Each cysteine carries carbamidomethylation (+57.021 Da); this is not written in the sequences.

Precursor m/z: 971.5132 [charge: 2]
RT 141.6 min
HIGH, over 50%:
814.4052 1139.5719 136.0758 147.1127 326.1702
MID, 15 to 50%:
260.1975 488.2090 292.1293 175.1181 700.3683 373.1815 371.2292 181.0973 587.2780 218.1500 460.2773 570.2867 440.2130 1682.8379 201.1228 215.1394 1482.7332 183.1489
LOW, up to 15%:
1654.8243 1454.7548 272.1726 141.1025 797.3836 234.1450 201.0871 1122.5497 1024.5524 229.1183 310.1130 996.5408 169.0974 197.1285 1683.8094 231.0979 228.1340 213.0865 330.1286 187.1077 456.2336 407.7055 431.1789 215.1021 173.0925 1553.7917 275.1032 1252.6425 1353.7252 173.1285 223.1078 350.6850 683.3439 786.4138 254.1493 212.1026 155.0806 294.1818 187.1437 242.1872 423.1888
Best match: RTDDVINPLDITEAELK
Probability: 99%
Calculated monoisotopic mass: 1941.0055 Da
Mass error: +3.3 ppm
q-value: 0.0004
Taxon: Chlamydomonas reinhardtii
Neutral mass: 1941.012 Da
Annotation:
* 814.4052 = b7
* 1139.5719 = b10
* 147.1127 = y1
* 326.1702 = internal-PLD
* 260.1975 = y2
* 488.2090 = b4
* 700.3683 = b6
* 373.1815 = b3
* 371.2292 = y3-H2O
* 587.2780 = b5
* 460.2773 = y4
* 570.2867 = b10(2+)
* 440.2130 = internal-NPLD
* 1682.8379 = b15
* 201.1228 = internal-LD-CO
* 215.1394 = internal-IT
* 1482.7332 = b13
* 1654.8243 = a15
* 1454.7548 = a13
* 797.3836 = b7-NH3
* 201.0871 = internal-EA
* 1122.5497 = b10-NH3
* 1024.5524 = b9
* 229.1183 = internal-LD
* 197.1285 = internal-IT-H2O
* 231.0979 = internal-TE
* 228.1340 = internal-IN
* 213.0865 = internal-TE-H2O
* 330.1286 = internal-DDV
* 187.1077 = internal-DV-CO
* 456.2336 = b8(2+)
* 431.1789 = internal-TDDV
* 215.1021 = internal-DV
* 173.0925 = internal-EA-CO
* 1553.7917 = b14
* 1252.6425 = b11
* 1353.7252 = b12
* 683.3439 = b6-NH3
* 786.4138 = y7-NH3
* 212.1026 = internal-NP
* 187.1437 = internal-IT-CO
* 242.1872 = y2-H2O

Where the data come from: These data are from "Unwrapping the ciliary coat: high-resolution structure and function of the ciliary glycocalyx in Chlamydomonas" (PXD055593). This sample is of Chlamydomonas reinhardtii origin. Experimental condition: strain: M32; genotype: wild type; material: isolated cilia. The digesting enzyme was trypsin. Which instrument and fragmentation? Q Exactive HF and HCD.